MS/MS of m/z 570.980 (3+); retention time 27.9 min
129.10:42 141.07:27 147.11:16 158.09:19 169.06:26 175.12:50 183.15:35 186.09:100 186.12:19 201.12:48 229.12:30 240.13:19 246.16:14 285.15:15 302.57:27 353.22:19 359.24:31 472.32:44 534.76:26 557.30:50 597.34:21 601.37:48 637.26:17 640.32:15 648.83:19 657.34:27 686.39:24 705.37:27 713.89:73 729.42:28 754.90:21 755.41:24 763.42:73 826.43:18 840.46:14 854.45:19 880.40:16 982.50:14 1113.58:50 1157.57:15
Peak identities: 175.12 [y1 +R]; 246.16 [y2 +A]; 359.24 [y3 +L]; 472.32 [y4 +I]; 601.37 [y5 +E]; 729.42 [y6 +Q]; 1157.57 [y10]; 657.34 [y11++ +R]; 713.89 [y12++ +I]; 763.42 [y13++ +V]; 186.09 [b2 +AN]; 285.15 [b3 +V]; 854.45 [b8]; 982.50 [b9 +Q]; 840.46 [y7-NH3]; 648.83 [y11-NH3++]; 705.37 [y12-NH3++]; 754.90 [y13-NH3++]; 169.06 [b2-NH3]; 158.09 [a2]
What it could be:
1) ANVIRDGQQQEILAR - 0.99
Modified residues: none
Elemental formula: C71H123N25O24
Matched intensity: 56%
Cleavages seen: 11 of 14
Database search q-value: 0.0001
From protein: Plasma membrane ATPase (ASPBRDRAFT_131155, A0A1L9UCL1)
Organism: Aspergillus brasiliensis
Neutral mass: 1709.918 Da
Order not fixed by the main ion series: A1-N2, D6-Q8

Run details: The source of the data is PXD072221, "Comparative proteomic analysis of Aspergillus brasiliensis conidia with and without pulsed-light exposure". Source species: Aspergillus brasiliensis CBS 101740. Conditions of this sample: strain: CBS 101740; material: conidia; treatment: untreated control; dose: 0 J/cm2. Digestion protease: trypsin. Instrument | Q Exactive HF.